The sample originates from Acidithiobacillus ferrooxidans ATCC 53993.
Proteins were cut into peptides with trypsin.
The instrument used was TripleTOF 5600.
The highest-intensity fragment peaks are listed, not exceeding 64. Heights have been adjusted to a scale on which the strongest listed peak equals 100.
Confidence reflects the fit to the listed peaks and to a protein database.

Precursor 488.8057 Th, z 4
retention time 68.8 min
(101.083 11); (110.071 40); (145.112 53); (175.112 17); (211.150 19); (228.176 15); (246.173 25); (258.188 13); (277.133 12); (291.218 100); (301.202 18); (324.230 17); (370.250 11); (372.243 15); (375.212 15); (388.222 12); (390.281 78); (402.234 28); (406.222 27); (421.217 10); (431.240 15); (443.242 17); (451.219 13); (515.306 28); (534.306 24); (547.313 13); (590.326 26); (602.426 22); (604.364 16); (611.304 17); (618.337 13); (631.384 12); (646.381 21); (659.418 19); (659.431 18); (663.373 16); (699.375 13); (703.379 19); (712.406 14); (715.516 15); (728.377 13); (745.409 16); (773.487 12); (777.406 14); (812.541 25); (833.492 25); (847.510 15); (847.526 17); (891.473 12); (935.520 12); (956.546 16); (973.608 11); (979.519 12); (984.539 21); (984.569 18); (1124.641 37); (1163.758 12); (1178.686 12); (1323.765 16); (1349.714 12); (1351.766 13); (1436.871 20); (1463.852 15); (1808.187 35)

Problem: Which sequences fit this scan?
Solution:
1) (itraq4)-IK(itraq4)EMGHRPLLVVK(itraq4), probability 99%

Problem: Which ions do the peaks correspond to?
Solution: 110.071 imm(H), 291.218 y1, 390.281 y2, 602.426 y4, 659.431 b3, 715.516 y5, 847.510 b5, 984.569 b6, 1463.852 b10

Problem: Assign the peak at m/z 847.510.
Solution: At m/z 847.510: b5, corresponding to the first 5 residues (IKEMG), charge 1+.

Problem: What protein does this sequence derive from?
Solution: Carboxysome peptide A (A4H96_13430, A0A179B772), residues 16 to 28; the same sequence is also encoded elsewhere (other genes: 1).

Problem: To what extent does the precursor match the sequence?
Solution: The computed m/z is 488.8105; the error is therefore -9.9 ppm.

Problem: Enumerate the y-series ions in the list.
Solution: y1, y2, y4 and y5.